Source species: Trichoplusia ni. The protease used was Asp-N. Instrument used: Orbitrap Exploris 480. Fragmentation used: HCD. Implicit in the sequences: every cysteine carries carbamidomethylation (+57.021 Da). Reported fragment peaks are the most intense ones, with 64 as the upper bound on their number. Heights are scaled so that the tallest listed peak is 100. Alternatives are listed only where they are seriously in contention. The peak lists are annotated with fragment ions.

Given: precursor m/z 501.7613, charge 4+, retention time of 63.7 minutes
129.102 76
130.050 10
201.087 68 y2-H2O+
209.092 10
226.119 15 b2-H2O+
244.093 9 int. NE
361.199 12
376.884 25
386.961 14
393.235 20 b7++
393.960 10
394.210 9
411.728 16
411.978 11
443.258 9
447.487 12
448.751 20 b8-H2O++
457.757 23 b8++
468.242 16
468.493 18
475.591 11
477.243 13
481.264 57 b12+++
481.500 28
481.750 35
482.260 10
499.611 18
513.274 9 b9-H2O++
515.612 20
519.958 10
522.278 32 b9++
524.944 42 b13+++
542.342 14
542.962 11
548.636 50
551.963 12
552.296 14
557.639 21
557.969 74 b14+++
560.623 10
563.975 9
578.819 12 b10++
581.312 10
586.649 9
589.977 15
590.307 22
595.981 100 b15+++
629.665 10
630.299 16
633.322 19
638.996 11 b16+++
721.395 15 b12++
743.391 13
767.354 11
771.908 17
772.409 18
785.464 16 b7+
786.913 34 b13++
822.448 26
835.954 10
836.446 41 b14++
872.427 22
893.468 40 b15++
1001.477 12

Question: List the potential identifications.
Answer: DKGRLSKEEIERMVNEA
Confidence in the match: confident, 98%

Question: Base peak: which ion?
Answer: The m/z 595.981 peak is b15+++, meaning the first 15 residues (DKGRLSKEEIERMVN), charge 3+.

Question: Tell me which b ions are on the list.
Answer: b7, b8, b9, b10, b12, b13, b14, b15 and b16.

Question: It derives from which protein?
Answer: Heat shock 70 kDa protein cognate 4 (LOC113506423, A0A7E5WY23), residues 508 to 524 (other genes whose proteins hold it: 2).